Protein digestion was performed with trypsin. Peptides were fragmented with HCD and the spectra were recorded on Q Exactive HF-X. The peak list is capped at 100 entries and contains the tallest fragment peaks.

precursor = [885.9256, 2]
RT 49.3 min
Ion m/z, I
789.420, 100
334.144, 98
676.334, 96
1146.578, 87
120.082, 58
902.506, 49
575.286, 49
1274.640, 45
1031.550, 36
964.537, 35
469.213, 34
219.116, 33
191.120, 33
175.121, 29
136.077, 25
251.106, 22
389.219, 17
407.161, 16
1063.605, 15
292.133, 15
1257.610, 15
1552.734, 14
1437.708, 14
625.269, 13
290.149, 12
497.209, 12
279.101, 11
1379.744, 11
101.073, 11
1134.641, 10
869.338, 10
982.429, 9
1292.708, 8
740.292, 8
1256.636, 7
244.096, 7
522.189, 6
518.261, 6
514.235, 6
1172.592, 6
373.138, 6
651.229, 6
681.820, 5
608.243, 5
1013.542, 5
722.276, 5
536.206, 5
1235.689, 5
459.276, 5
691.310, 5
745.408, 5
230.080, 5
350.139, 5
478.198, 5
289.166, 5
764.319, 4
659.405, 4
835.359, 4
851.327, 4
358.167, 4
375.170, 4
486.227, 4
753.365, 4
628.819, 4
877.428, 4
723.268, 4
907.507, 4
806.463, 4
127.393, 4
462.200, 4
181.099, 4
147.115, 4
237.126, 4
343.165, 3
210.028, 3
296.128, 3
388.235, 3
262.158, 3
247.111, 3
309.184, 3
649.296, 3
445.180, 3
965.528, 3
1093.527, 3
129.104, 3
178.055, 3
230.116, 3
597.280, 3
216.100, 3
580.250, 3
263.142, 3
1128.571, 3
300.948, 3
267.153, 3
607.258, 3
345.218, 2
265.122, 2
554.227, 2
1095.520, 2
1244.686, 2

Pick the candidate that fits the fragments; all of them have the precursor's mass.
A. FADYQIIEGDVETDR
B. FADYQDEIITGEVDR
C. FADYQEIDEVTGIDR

The peptide is FADYQDEIITGEVDR (B). In terms of matched b and y ions, the counts are 10 for A, 21 for B and 12 for C.

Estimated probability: 0.99
Annotation:
101.073  immonium Q
120.082  immonium F
136.077  immonium Y
175.121  y1
191.120  a2
216.100  int. QD-CO
219.116  b2
244.096  int. QD
251.106  int. DY-CO
279.101  int. DY
290.149  y2
292.133  int. YQ
334.144  b3
350.139  int. ADY
358.167  int. DEI
373.138  int. QDE
389.219  y3
407.161  int. DYQ
469.213  a4
478.198  int. ADYQ
486.227  int. QDEI
497.209  b4
518.261  y4
522.189  int. DYQD
536.206  int. YQDE
575.286  y5
607.258  b5-H2O
608.243  b5-NH3
625.269  b5
628.819  y11-H2O^2
676.334  y6
723.268  b6-NH3
740.292  b6
789.420  y7
851.327  b7-H2O
869.338  b7
902.506  y8
982.429  b8
1013.542  y9-H2O
1031.550  y9
1095.520  b9
1128.571  y10-H2O
1146.578  y10
1256.636  y11-H2O
1257.610  y11-NH3
1274.640  y11
1437.708  y12
1552.734  y13
Likely also present: YTQSGTAVGTFSLAVNR, 2+, precursor 886.46. Ions: b2 265.122, y2 289.166, y3 388.235, y4 459.276, y7 806.463, y8 907.507, y9 964.537, y10 1063.605, y11 1134.641, y12 1235.689, y13 1292.708, y14 1379.744